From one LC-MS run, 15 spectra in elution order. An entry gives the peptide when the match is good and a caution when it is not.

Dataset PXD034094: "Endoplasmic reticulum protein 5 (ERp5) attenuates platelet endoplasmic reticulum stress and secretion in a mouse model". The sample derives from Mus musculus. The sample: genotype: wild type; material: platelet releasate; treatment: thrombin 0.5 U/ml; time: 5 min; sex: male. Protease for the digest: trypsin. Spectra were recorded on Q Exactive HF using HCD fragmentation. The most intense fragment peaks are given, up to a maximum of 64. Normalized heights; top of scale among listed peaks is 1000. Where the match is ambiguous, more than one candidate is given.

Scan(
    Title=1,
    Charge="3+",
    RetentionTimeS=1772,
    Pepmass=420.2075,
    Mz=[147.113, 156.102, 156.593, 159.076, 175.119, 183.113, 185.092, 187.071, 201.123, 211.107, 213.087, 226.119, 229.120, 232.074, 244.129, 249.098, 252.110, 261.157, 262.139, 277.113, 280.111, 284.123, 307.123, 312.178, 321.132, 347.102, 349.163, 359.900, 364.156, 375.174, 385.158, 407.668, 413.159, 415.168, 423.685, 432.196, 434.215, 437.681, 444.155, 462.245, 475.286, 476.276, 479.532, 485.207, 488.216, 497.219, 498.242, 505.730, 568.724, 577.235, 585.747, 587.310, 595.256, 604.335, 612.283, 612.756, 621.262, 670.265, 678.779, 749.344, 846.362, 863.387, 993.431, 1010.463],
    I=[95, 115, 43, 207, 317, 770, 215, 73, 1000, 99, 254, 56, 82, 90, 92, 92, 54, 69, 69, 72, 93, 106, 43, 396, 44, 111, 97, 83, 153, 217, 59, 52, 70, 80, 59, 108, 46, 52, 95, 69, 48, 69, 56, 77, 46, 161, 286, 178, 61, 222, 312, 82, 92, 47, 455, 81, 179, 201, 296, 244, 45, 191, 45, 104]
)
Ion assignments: 349.163 b3-CH4SO | 147.113 y1 | 244.129 y2-H2O | 587.310 y5-NH3 | 413.159 b3 | 462.245 b4-CH4SO | 262.139 y2 | 476.276 y4 | 385.158 a3 | 604.335 y5
Call: M(ox)QHLEQTLN(deam)K [20%] / M(ox)QHLEQ(deam)TLNK [15%] / MQH(ox)LEQTLN(deam)K [5%]
The site of the modification is ambiguous.
Precursor neutral mass: 1257.601 Da

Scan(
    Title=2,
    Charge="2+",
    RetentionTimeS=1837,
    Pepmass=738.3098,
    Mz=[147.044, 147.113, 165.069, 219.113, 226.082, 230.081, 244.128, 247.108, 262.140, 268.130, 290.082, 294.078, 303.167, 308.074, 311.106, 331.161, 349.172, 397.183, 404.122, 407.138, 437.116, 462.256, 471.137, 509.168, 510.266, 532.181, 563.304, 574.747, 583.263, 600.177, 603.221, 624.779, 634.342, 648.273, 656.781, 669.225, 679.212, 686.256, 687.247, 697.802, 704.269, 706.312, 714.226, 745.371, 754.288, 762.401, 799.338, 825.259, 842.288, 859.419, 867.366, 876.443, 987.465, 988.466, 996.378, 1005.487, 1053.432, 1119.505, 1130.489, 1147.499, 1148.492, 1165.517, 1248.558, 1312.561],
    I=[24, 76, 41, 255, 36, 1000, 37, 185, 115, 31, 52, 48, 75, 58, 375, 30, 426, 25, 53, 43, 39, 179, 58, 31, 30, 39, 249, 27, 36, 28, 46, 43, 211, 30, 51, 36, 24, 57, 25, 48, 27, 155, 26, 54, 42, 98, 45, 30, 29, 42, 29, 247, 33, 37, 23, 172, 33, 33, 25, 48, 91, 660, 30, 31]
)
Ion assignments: 1165.517 y10 | 349.172 y3 | 311.106 b2 | 563.304 y5 | 876.443 y8 | 634.342 y6 | 247.108 b2-CH4SO | 462.256 y4 | 1005.487 y9 | 706.312 parent-CH4SO++ | 262.140 y2 | 762.401 y7 | 1148.492 y10-NH3 | 147.113 y1 | 471.137 b3 | 308.074 int M(ox)C(cam) | 745.371 y7-NH3 | 404.122 int C(cam)EN | 290.082 int C(cam)E | 656.781 y11++ | 1147.499 y10-H2O | 407.138 b3-CH4SO | 624.779 y11-CH4SO++ | 859.419 y8-NH3 | 532.181 int C(cam)ENQ | 437.116 int M(ox)C(cam)E | 988.466 y9-NH3 | 244.128 y2-H2O | 583.263 y10++ | 1312.561 y11 | 331.161 y3-H2O | 1248.558 y11-CH4SO | 825.259 b6-NH3 | 842.288 b6 | 600.177 b4 | 574.747 y10-NH3++ | 714.226 b5
Call: YM(ox)C(cam)ENQATISS(fo)K [90%]
Molecular formula: C59H94N16O24S2 | Monoisotopic mass: 1474.6068 Da | Error: -1.2 ppm | Precursor neutral mass: 1474.605 Da

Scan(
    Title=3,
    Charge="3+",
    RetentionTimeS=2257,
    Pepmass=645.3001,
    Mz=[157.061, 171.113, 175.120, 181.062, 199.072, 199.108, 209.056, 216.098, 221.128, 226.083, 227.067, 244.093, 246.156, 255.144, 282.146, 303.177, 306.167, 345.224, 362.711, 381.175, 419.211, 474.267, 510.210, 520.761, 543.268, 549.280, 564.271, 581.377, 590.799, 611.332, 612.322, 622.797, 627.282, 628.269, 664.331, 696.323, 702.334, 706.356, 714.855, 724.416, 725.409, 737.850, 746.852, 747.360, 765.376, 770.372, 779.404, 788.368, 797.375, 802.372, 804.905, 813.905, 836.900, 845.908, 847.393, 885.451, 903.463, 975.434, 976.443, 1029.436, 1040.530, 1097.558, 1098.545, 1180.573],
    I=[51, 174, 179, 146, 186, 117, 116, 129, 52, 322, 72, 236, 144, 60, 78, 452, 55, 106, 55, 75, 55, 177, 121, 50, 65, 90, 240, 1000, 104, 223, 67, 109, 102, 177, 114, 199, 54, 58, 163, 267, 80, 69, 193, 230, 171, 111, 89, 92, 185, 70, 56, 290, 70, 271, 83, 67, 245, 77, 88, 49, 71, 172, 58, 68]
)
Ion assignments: 226.083 b2-H2O | 813.905 y14-CH4SO++ | 845.908 y14++ | 724.416 y6 | 564.271 y14+++ | 244.093 b2 | 747.360 y12++ M+1 | 611.332 y5 | 696.323 y11++ | 746.852 y12++ | 797.375 y13++ | 175.120 y1 | 474.267 y4 | 1097.558 y9 | 765.376 y13-CH4SO++ | 714.855 y12-CH4SO++ | 246.156 y2 | 216.098 a2 | 664.331 y11-CH4SO++ | 622.797 y10++ | 345.224 y3 | 590.799 y10-CH4SO++ | 788.368 y13-H2O++ | 549.280 y9++ | 227.067 b2-NH3 | 1040.530 y8 | 836.900 y14-H2O++ | 737.850 y12-H2O++ | 362.711 y6++ | 306.167 y5++ | 520.761 y8++
Call: ENPTTFM(ox)GH(ox)YLHEVAR [40%]
Precursor neutral mass: 1932.878 Da

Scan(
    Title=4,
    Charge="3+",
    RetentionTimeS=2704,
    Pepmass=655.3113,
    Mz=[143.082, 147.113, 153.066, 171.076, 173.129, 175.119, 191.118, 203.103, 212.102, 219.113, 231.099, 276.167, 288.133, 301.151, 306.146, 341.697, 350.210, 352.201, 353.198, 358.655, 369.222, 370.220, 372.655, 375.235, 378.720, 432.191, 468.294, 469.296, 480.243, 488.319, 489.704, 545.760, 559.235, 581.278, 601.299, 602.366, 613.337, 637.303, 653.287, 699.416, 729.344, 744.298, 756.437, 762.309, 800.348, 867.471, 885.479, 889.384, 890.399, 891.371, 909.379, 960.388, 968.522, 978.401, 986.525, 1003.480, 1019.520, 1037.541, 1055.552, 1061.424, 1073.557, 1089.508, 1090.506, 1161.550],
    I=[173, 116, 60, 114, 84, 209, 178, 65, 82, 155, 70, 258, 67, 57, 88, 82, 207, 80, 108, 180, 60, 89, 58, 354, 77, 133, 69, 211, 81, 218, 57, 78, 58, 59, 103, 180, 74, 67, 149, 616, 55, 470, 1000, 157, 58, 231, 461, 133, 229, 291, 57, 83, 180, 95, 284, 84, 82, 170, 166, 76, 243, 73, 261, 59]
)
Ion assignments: 756.437 y7 | 699.416 y6 | 744.298 b7-H2O | 885.479 y8 | 375.235 y3 | 891.371 b8-H2O | 986.525 y9 | 276.167 y2 | 867.471 y8-H2O | 488.319 y4 | 175.119 y1 | 350.210 y6++ | 968.522 y9-H2O | 602.366 y5 | 143.082 b2 | 1037.541 y10-H2O | 1055.552 y10 | 762.309 b7 | 171.076 int S(-h2o)T | 978.401 b9 | 960.388 b9-H2O | 212.102 int PN | 341.697 y6-NH3++ | 378.720 y7++ | 231.099 int TE | 203.103 int TE-CO | 153.066 int S(-h2o)T-H2O | 372.655 b7-H2O++ | 489.704 b9++ | 909.379 b8
Call: AADKDTC(cam)FS(-h2o)TEGPNLVTR [35%] / AADKD(-h2o)TC(cam)FSTEGPNLVTR [15%] / AAD(-h2o)KDTC(cam)FSTEGPNLVTR [15%] / AADKDT(-h2o)C(cam)FSTEGPNLVTR [15%]
The site of the modification is ambiguous.
Precursor neutral mass: 1962.912 Da

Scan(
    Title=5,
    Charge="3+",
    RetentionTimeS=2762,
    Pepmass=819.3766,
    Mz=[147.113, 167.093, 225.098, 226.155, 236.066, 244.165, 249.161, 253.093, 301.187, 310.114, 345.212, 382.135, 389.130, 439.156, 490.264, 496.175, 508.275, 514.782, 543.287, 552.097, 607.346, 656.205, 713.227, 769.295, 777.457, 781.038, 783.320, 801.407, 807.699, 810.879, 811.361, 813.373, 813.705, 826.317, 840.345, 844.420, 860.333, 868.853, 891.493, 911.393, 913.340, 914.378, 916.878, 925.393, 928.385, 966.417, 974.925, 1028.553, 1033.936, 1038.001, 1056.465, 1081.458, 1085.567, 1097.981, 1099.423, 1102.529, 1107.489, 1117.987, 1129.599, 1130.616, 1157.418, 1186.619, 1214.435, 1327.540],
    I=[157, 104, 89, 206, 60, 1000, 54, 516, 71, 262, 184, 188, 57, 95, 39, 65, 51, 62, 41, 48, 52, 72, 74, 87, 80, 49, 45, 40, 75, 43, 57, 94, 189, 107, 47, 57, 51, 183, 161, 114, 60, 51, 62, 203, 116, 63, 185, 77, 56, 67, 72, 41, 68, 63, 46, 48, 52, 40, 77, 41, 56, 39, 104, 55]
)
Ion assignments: 244.165 y2 | 253.093 b2 | 226.155 y2-H2O | 925.393 b16++ | 813.705 parent-NH3+++ | 382.135 b3 | 974.925 b17++ | 345.212 y3 | 868.853 b15++ | 891.493 y8 | 147.113 y1 | 1214.435 b10 | 813.373 parent-H2O+++ | 225.098 a2 | 769.295 b6 | 777.457 y7 | 1129.599 y10 | 1028.553 y9 | 656.205 b5 | 1056.465 b18++ | 1038.001 y18++ | 496.175 b4 | 966.417 b17-NH3++ | 1097.981 b19-H2O++ | 514.782 y9++ | 916.878 b16-NH3++ | 913.340 b8 | 844.420 y15++ | 1327.540 b11 | 607.346 y5 | 860.333 b15-NH3++ | 508.275 y4 | 781.038 y20+++ | 1102.529 y19++ | 840.345 b14++ | 1099.423 b9 | 783.320 b13++ | 490.264 y4-H2O
Call: DHENC(cam)ISGE(cam)DITHNGIVYTPK [55%] / DHENC(cam)ISGED(cam)ITHNGIVYTPK [10%]
The site of the modification is ambiguous.
Precursor neutral mass: 2455.108 Da

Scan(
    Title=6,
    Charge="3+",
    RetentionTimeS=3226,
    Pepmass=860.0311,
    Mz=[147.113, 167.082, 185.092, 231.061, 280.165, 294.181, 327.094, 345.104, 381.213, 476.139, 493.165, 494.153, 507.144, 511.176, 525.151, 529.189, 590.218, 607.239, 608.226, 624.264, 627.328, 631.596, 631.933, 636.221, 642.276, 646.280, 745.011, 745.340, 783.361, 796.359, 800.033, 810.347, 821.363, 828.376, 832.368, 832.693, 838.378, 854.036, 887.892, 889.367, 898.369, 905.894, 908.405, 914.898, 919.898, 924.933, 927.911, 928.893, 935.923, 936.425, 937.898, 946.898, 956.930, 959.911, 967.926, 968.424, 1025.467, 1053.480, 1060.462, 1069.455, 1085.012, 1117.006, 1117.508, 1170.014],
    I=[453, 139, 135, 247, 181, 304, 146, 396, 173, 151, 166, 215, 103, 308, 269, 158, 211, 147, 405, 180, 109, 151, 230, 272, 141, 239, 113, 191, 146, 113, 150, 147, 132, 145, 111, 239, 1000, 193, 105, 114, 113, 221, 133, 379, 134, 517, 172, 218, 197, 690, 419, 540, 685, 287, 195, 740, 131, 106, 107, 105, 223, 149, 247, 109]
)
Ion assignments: -
Call: unassigned
Precursor neutral mass: 2577.071 Da

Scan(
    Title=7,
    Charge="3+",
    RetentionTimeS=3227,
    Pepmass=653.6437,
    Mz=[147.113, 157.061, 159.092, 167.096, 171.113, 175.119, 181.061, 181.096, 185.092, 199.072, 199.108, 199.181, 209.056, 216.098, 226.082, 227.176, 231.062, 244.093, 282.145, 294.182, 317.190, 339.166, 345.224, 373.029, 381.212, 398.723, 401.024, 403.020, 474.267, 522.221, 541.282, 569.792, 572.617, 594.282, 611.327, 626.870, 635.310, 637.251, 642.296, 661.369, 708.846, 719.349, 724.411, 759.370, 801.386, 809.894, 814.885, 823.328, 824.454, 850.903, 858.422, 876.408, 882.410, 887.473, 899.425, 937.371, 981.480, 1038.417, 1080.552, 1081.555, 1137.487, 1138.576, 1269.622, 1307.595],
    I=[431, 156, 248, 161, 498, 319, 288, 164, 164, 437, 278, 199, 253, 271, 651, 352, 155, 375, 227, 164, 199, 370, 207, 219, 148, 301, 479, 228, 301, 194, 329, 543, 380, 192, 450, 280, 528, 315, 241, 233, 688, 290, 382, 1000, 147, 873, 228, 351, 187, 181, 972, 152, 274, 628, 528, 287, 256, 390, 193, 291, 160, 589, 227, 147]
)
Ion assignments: 759.370 y12++ | 858.422 y14++ | 809.894 y13++ | 708.846 y11++ | 226.082 b2-H2O | 887.473 y7 | 1138.576 y9 | 569.792 y9++ | 635.310 y10++ | 171.113 int VA | 611.327 y5 | 724.411 y6 | 572.617 y14+++ | 244.093 b2 | 541.282 y8++ | 175.119 y1 | 474.267 y4 | 1081.555 y8 | 199.108 int PT | 216.098 a2 | 1269.622 y10 | 345.224 y3 | 181.096 int PT-H2O | 801.386 y13-NH3++
Call: ENPTTFMGH(cam)YLHEVAR [75%]
Precursor neutral mass: 1957.909 Da

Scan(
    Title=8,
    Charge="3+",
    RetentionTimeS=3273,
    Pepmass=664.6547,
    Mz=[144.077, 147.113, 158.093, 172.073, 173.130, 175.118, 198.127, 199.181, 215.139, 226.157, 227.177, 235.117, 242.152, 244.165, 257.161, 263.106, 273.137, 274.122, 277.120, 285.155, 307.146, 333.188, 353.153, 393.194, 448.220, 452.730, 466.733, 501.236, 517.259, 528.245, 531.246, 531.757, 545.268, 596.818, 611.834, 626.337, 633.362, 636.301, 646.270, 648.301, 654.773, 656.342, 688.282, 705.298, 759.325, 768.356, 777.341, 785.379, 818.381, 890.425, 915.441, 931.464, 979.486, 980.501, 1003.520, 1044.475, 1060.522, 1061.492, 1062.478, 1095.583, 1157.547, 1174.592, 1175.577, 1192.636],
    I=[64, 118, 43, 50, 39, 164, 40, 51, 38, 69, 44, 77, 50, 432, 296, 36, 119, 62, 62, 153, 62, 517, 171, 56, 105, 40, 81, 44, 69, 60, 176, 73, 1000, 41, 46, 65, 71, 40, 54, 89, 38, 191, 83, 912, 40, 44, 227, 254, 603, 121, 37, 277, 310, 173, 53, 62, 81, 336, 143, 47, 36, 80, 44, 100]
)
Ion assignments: 545.268 y5 | 705.298 y6 | 818.381 y7 | 333.188 y3 | 1061.492 b8 | 257.161 a2 | 931.464 y8 | 785.379 b6 | 531.246 b8++ | 353.153 y6++ | 175.118 y1 | 285.155 b2 | 273.137 y5++ | 448.220 y4 | 688.282 y6-NH3 | 466.733 b7++ | 1060.522 y9 | 144.077 a1 | 274.122 int LC(cam) | 1044.475 b8-NH3 | 277.120 int FE | 528.245 y5-NH3 | 393.194 b6++ | 199.181 int LL-CO | 172.073 b1 | 227.177 int LL | 768.356 b6-NH3 | 158.093 y1-NH3 | 198.127 b3-H2O++ | 1157.547 b9-NH3
Call: (cam)-NLKQEDFELLC(cam)PDGTR [85%]
Molecular formula: C84H134N24O30S | Monoisotopic mass: 1990.9418 Da | Error: +0.2 ppm | Precursor neutral mass: 1990.942 Da

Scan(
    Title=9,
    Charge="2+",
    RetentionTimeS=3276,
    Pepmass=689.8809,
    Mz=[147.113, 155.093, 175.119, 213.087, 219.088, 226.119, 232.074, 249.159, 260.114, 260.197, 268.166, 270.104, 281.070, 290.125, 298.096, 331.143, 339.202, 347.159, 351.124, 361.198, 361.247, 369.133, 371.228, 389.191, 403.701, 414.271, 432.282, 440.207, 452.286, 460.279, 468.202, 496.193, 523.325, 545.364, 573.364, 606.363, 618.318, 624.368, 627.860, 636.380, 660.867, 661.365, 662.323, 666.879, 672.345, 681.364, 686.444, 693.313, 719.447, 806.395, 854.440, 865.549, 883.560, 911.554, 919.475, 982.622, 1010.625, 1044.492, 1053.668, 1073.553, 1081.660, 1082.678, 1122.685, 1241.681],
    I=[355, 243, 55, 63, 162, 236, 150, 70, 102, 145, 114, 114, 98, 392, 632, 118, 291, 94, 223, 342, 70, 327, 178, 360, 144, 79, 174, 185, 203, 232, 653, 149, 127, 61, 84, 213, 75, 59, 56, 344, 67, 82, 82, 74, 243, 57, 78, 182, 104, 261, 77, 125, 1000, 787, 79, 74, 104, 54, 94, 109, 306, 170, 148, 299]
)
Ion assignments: 911.554 y8 | 468.202 b4 | 298.096 b2 | 147.113 y1 | 369.133 b3 | 1081.660 y10 | 1241.681 y11 | 339.202 int PQL | 806.395 b7 | 226.119 int PQ | 460.279 y4 | 351.124 b3-H2O | 452.286 int PQLI | 440.207 a4 | 693.313 b6 | 371.228 y3-H2O | 232.074 int C(cam)A | 260.197 y2 | 403.701 b7++ | 523.325 int PQLIA | 331.143 int C(cam)AV | 268.166 int AVP | 270.104 a2 | 1010.625 y9 | 347.159 b6++ | 573.364 y5 | 919.475 b8 | 686.444 y6 | 681.364 parent-NH3++
Call: HC(cam)AVPQLIAT(fo)LK [75%]
Precursor neutral mass: 1377.747 Da

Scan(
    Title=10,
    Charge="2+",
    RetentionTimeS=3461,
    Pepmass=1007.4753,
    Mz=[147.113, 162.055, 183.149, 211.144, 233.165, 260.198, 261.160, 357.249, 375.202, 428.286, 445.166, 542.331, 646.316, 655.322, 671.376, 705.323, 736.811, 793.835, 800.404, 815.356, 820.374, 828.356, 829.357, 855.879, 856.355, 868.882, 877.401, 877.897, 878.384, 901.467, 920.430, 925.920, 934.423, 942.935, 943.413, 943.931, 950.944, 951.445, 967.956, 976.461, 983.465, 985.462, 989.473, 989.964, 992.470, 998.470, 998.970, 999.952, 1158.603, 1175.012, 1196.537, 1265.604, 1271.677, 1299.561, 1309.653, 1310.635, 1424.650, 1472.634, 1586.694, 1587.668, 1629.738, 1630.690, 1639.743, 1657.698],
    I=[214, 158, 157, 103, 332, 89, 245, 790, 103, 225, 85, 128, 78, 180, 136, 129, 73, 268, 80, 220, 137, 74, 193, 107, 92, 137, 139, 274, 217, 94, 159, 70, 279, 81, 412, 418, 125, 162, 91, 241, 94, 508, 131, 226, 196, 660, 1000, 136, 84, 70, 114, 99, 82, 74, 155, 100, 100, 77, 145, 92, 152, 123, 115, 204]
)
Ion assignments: -
Call: not identified
Precursor neutral mass: 2012.936 Da

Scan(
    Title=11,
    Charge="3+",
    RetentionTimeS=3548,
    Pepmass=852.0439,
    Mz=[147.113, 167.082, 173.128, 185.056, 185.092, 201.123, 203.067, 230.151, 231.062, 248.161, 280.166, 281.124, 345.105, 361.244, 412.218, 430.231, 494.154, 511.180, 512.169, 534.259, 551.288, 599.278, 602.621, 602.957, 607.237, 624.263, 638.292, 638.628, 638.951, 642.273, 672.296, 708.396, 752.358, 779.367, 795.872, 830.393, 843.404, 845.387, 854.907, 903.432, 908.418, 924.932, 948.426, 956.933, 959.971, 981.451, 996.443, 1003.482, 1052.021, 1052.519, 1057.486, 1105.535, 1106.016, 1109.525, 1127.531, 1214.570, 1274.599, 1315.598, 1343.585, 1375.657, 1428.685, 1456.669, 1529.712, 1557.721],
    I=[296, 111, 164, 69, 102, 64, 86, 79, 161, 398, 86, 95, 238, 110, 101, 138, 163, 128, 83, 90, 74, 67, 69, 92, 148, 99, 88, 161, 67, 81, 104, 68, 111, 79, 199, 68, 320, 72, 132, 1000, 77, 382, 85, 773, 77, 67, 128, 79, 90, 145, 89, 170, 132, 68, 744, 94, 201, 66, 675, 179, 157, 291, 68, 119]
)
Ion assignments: 956.933 b17++ | 147.113 y1 | 345.105 b3 | 1105.535 y19++ | 231.062 b2 | 511.180 b5-H2O | 412.218 int NPSL | 624.263 b6-H2O | 203.067 a2 | 948.426 b17-NH3++ | 512.169 b5-NH3 | 642.273 b6 | 908.418 y15++
Call: DDNPSLPPFERPEAEAM(ox)C(cam)TSFK [35%]
Precursor neutral mass: 2553.110 Da

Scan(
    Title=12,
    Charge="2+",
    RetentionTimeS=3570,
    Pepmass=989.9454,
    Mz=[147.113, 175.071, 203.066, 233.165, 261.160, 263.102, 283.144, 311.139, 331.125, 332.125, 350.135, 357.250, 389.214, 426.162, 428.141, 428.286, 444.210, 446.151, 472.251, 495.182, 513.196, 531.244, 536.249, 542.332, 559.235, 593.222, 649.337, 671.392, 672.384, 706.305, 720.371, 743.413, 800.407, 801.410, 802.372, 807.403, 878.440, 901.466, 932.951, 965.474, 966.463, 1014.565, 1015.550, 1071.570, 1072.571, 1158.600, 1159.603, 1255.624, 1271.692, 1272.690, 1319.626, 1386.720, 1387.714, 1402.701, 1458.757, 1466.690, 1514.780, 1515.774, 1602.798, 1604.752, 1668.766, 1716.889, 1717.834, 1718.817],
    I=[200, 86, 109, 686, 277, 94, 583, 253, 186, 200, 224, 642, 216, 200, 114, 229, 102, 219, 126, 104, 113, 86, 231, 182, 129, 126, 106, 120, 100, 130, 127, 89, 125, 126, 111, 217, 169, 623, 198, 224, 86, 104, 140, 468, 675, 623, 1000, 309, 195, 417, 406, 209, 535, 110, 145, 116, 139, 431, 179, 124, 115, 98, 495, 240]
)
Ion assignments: 283.144 a2 | 1319.626 y14 | 1255.624 y14-CH4SO | 311.139 b2 | 536.249 y5 | 965.474 y10 | 350.135 int FDS | 807.403 y8 | 389.214 y4 | 147.113 y1 | 332.125 int FDS-H2O | 426.162 b3 | 878.440 y9 | 720.371 y7 | 472.251 y5-CH4SO | 1604.752 y17-CH4SO | 1466.690 y15 | 1668.766 y17 | 513.196 b4 | 1402.701 y15-CH4SO | 649.337 y6 | 495.182 b4-H2O
Call: YFDSFGD(-h2o)LSSASAIM(ox)GNAK [50%] / YFDSFGDLS(-h2o)SASAIM(ox)GNAK [35%]
The site of the modification is ambiguous.
Precursor neutral mass: 1977.876 Da

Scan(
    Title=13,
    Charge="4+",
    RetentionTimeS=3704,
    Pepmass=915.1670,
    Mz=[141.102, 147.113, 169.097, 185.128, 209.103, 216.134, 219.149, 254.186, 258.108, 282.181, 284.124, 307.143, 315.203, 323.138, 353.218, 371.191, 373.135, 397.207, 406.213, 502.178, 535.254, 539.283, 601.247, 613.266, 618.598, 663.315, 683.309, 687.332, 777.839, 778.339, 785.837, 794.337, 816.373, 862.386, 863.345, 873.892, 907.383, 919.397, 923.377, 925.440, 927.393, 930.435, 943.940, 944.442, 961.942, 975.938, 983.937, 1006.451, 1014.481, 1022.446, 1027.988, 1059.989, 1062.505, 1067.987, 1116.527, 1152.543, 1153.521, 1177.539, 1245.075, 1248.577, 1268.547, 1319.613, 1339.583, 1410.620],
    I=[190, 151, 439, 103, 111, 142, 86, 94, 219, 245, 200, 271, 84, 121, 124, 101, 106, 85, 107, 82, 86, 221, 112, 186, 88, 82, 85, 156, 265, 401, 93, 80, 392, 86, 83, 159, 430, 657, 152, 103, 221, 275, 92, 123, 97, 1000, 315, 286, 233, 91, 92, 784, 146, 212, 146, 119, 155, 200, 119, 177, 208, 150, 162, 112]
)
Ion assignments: 907.383 y7 | 778.339 y6 | 983.937 b17++ | 1006.451 y8 | 307.143 y2 | 282.181 int LPA | 927.393 b16++ | 539.283 int PAIAAD | 258.108 int AAD | 1067.987 b19++ | 1268.547 y10 | 284.124 int PAD | 1339.583 y11 | 1153.521 y9 | 147.113 y1 | 353.218 int PAIA | 1410.620 y12 | 406.213 y3 | 373.135 int EDQ | 371.191 int IAAD | 785.837 b13++ | 618.598 b16+++ | 535.254 y4 | 397.207 int PADL | 663.315 y5 | 502.178 int EDQE
Call: KAHC(cam)LSEVEHDTM(diox)PADLPAIAADFVEDQEVC(cam)K [80%]
Precursor neutral mass: 3656.639 Da

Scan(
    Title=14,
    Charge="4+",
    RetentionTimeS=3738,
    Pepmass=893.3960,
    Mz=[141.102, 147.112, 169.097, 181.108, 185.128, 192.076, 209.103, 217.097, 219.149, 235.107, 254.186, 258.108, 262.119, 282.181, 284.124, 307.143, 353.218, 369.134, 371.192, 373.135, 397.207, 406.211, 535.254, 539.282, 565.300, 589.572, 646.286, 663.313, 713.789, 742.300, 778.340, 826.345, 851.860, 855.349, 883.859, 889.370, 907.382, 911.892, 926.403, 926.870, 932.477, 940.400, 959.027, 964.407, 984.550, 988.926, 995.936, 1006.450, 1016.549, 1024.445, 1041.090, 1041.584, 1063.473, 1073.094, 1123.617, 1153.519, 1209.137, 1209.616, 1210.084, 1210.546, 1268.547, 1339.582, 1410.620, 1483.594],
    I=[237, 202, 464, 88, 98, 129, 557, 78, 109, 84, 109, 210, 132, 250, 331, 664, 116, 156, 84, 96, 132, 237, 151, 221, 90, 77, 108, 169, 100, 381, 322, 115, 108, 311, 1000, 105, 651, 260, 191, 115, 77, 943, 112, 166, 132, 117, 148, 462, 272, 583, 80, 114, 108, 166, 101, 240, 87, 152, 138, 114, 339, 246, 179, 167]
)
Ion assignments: 883.859 b15++ | 940.400 b16++ | 307.143 y2 | 907.382 y7 | 1024.445 b18++ | 209.103 b2 | 169.097 int PA | 1006.450 y8 | 742.300 b12++ | 1268.547 y10 | 284.124 int PAD | 778.340 y6 | 282.181 int LPA | 1339.582 y11 | 1153.519 y9 | 406.211 y3 | 141.102 int PA-CO | 539.282 int PAIAAD | 258.108 int QE | 147.112 y1 | 926.403 b8 | 1410.620 y12 | 663.313 y5 | 1483.594 b12 | 369.134 b3 | 535.254 y4 | 397.207 int PADL | 988.926 b17++ | 353.218 int PAIA | 826.345 b14++ | 646.286 y5-NH3 | 889.370 y7-H2O | 185.128 int AI | 373.135 int EDQ | 565.300 int PADLPA | 181.108 a2 | 371.192 int IAAD | 589.572 b15+++
Call: AHC(cam)LSEVEH(cam)DTM(ox)PADLPAIAADFVEDQEVC(cam)K [30%] / AHC(cam)LSEVEHD(cam)TM(ox)PADLPAIAADFVEDQEVC(cam)K [5%]
The site of the modification is ambiguous.
Precursor neutral mass: 3569.555 Da

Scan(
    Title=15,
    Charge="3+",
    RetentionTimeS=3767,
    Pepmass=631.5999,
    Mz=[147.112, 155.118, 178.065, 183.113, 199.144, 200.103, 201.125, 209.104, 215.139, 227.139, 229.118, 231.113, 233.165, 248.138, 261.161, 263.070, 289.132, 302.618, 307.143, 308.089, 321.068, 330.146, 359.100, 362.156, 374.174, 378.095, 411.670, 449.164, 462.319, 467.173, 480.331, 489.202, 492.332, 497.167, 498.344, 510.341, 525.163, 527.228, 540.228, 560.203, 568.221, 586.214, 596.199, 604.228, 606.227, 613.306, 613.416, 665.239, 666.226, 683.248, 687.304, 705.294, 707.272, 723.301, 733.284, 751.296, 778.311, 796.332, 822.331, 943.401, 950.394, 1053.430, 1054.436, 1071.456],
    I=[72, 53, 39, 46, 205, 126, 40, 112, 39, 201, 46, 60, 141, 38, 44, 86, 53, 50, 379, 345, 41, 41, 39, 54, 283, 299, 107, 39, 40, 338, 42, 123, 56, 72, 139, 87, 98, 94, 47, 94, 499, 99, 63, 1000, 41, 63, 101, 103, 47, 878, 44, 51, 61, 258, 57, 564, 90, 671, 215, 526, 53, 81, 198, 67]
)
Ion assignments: 604.228 b5 | 683.248 y5 | 796.332 y6 | 751.296 b6 | 943.401 y7 | 568.221 y4 | 307.143 y2 | 467.173 y3 | 378.095 int M(ox)DD | 374.174 b3 | 723.301 a6 | 822.331 b7 | 199.144 a2 | 227.139 b2 | 1054.436 y8-NH3 | 233.165 int FL-CO | 200.103 int AQ | 489.202 b4 | 665.239 y5-H2O | 586.214 b5-H2O | 525.163 int M(ox)DDF | 527.228 y8-H2O++ | 263.070 int M(ox)D | 147.112 y1 | 1071.456 y8 | 733.284 b6-H2O | 950.394 b8 | 289.132 y2-H2O | 666.226 y5-NH3 | 540.228 b5-CH4SO | 229.118 int LD | 261.161 int FL | 321.068 int C(cam)C(cam) | 201.125 int LD-CO | 449.164 y3-H2O
Call: (+26)-TVM(ox)DDFAQFLDTC(cam)C(cam)K [90%]
Monoisotopic mass: 1891.7791 Da | Error: -0.6 ppm | Precursor neutral mass: 1891.778 Da